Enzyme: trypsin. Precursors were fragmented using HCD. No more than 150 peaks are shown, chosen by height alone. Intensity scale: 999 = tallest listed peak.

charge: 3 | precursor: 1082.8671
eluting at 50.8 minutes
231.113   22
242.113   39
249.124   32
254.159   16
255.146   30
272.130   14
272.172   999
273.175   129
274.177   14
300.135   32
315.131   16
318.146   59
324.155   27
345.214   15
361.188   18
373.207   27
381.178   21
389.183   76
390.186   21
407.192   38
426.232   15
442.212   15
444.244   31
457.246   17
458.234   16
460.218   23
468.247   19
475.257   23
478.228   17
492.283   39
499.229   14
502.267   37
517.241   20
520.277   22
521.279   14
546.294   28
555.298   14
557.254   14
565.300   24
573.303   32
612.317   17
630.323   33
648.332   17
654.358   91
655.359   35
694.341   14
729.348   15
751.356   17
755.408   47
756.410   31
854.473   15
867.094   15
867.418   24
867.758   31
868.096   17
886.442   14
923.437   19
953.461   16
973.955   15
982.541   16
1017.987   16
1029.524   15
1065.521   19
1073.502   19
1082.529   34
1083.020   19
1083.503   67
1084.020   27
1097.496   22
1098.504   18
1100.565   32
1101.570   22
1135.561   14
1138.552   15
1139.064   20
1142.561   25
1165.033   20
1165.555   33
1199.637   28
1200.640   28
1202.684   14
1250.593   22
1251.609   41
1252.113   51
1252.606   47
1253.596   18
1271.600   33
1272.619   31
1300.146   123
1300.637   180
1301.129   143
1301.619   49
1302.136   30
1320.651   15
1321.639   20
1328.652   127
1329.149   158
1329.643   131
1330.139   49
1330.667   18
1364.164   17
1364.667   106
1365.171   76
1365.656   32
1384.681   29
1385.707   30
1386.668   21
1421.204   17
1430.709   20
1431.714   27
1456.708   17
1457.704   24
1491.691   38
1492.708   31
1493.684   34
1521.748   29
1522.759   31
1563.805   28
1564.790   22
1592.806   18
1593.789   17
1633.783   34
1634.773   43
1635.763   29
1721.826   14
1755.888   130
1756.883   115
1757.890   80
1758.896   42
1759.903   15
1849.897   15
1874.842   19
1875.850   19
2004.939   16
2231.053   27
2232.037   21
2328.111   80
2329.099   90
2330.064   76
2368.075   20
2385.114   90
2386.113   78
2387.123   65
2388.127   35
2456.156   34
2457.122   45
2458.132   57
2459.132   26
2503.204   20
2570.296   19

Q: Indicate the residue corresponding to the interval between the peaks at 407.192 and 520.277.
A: That is a gap of 113.085, so it matches leucine or isoleucine (L/I) (residue mass 113.084).

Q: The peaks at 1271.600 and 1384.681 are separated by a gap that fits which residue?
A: The difference is 113.081, which corresponds to leucine or isoleucine (L/I), residue mass 113.084.

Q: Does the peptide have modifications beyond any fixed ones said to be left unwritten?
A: Yes: carbamidomethylation on C21.

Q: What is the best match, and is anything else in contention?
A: FTSALAGPPELQEGQQAHLEC[Carbamidomethyl]QVTPVADPR (0.99)

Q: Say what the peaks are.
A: {"231.11": "b(2)-H2O+", "249.12": "b(2)+", "254.16": "y(2)-H2O+", "255.15": "y(2)-NH3+", "272.17": "y(2)+", "273.18": "y(2)+ M+1", "274.18": "y(2)+ M+2", "315.13": "internal-QEG", "318.15": "b(3)-H2O+", "324.16": "internal-PPE", "373.21": "internal-TSAL", "381.18": "internal-GPPE", "389.18": "b(4)-H2O+", "390.19": "b(4)-H2O+ M+1", "407.19": "b(4)+", "426.23": "internal-QVTP", "458.23": "y(4)+", "468.25": "internal-PELQ", "492.28": "a(5)+", "502.27": "b(5)-H2O+", "520.28": "b(5)+", "521.28": "b(5)+ M+1", "565.30": "internal-PPELQ", "573.30": "b(6)-H2O+", "630.32": "b(7)-H2O+", "648.33": "b(7)+", "654.36": "y(6)+", "655.36": "y(6)+ M+1", "694.34": "internal-PPELQE", "755.41": "y(7)+", "756.41": "y(7)+ M+1", "854.47": "y(8)+", "923.44": "b(18)-NH3++", "953.46": "y(17)++", "982.54": "y(9)+", "1017.99": "y(18)++", "1073.50": "y(19)-NH3++", "1138.55": "y(20)++", "1142.56": "y(10)+", "1251.61": "y(22)++", "1252.11": "y(22)++ M+1", "1252.61": "y(22)++ M+2", "1271.60": "y(11)+", "1300.15": "y(23)++", "1300.64": "y(23)++ M+1", "1301.13": "y(23)++ M+2", "1328.65": "y(24)++", "1329.15": "y(24)++ M+1", "1329.64": "y(24)++ M+2", "1330.14": "y(24)++ M+3", "1364.16": "y(25)++", "1384.68": "y(12)+", "1386.67": "b(26)-NH3++", "1430.71": "b(27)++", "1521.75": "y(13)+", "1522.76": "y(13)+ M+1", "1592.81": "y(14)+"}

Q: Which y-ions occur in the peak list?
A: y2, y4, y6, y7, y8, y9, y10, y11, y12, y13, y14, y17, y18, y20, y22, y23, y24 and y25.

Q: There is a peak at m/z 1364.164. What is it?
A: Peak m/z 1364.164 -> y(25)++: the last 25 residues (AGPPELQEGQQAHLECQVTPVADPR), charge 2+.

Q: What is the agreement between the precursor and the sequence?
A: We calculate m/z 1082.8665, so the error is +0.6 ppm.